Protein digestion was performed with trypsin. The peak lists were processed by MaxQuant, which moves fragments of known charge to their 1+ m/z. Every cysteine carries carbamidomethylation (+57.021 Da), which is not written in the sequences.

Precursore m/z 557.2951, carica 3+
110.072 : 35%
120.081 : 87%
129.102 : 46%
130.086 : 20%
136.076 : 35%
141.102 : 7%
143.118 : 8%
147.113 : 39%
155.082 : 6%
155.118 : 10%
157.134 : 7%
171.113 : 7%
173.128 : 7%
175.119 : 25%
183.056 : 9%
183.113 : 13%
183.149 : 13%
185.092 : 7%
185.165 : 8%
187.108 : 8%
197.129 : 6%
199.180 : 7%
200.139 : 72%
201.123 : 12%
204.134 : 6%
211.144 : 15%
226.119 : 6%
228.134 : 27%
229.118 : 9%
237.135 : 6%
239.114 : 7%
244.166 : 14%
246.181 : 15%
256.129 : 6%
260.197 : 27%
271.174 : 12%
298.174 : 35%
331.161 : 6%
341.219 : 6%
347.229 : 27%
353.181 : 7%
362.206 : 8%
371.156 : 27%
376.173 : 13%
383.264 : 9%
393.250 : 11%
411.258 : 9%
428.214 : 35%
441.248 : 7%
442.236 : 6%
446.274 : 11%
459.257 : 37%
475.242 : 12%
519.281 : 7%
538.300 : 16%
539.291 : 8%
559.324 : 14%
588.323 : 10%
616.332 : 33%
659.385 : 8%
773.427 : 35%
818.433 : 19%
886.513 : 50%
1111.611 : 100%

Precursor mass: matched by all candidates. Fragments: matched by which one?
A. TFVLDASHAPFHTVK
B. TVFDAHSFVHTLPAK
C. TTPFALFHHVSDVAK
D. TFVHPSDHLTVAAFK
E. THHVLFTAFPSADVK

Answer: E
The counts of b and y ions that match are 3 for A, 2 for B, 2 for C, 3 for D and 8 for E.

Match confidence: almost certain, 99%
Assignments: 110.072 is Imm-H | 120.081 is Imm-F | 129.102 is y(1)-H2O | 130.086 is y(1)-NH3 | 147.113 is y(1) | 229.118 is b(4)-H2O++ | 239.114 is b(2) | 246.181 is y(2) | 256.129 is internal-PSA | 362.206 is internal-LFT | 371.156 is internal-PSAD | 376.173 is b(3) | 475.242 is b(4) | 519.281 is y(5) | 588.323 is b(5) | 616.332 is y(6) | 818.433 is b(7)-H2O